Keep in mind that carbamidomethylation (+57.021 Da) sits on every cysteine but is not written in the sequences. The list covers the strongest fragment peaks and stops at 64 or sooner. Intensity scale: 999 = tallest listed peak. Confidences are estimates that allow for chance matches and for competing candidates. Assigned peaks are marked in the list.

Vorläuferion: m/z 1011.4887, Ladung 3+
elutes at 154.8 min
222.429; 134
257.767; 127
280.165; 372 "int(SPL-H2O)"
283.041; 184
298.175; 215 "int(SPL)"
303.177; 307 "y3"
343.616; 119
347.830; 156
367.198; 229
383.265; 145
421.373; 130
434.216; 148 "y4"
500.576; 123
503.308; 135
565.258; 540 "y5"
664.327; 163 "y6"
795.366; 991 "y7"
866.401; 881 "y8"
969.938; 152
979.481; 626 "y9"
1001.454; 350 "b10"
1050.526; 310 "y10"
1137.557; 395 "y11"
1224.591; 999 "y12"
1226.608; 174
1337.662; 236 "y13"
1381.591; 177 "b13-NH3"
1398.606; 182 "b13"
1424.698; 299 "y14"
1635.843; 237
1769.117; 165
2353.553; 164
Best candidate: LSDNDATANVFYSPLSISSALAMVMMGAR 99%
Molecular formula: C130H210N34O43S3
Error: -0.3 ppm
Intensity explained: 75%
Neutral mass: 3031.444 Da
Order not shown by the fragments: L1-V10, F11-S13, P14-L15, G27-R29

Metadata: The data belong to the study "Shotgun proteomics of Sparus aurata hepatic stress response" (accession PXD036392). Sample source (organism): Sparus aurata. Experimental condition: material: liver; trial: net handling; time: 45 days. Protease used: trypsin. Acquisition instrument: Q Exactive.